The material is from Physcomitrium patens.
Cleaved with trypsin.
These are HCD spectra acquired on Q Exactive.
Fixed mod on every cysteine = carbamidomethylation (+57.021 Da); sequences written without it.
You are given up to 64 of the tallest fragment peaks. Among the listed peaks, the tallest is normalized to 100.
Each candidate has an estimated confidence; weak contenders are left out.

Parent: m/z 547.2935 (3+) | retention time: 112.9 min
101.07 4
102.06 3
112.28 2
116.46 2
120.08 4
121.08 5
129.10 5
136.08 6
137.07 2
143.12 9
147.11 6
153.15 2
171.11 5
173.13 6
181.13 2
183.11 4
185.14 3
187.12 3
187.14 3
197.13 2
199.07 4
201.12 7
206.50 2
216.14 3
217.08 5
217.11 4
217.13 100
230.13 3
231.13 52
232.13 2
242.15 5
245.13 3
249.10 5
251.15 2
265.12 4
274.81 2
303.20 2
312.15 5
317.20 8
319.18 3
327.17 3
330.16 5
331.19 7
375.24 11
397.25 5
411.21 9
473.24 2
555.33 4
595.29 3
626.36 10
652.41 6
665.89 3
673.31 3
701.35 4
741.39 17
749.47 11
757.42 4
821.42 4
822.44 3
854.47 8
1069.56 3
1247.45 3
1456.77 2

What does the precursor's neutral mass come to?
First m/z − 1.00728, then × 3: 1638.859 Da.

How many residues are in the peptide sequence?
It has 15 residues.

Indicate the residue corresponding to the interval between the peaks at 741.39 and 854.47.
The gap equals 113.08 and corresponds to leucine or isoleucine (L/I), which has a residue mass of 113.08.

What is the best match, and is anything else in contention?
LSELQNTLDAGTHLK (secure)

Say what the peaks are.
ion	m/z
Imm-Q	101.07
Imm-E	102.06
y1-H2O	129.10
y1	147.11
a2	173.13
b2-H2O	183.11
b2	201.12
b3-H2O	312.15
b3	330.16
y3	397.25
y5	555.33
y6	626.36
y7	741.39
y8	854.47
y10	1069.56

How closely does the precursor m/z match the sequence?
Compared with the calculated m/z (547.2932), the error amounts to +0.6 ppm.

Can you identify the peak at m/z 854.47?
The ion observed at m/z 854.47 is y8. It represents the last 8 residues (LDAGTHLK), charge 1+.

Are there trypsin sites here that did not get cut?
The peptide contains none.

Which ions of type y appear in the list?
y1, y3, y5, y6, y7, y8 and y10.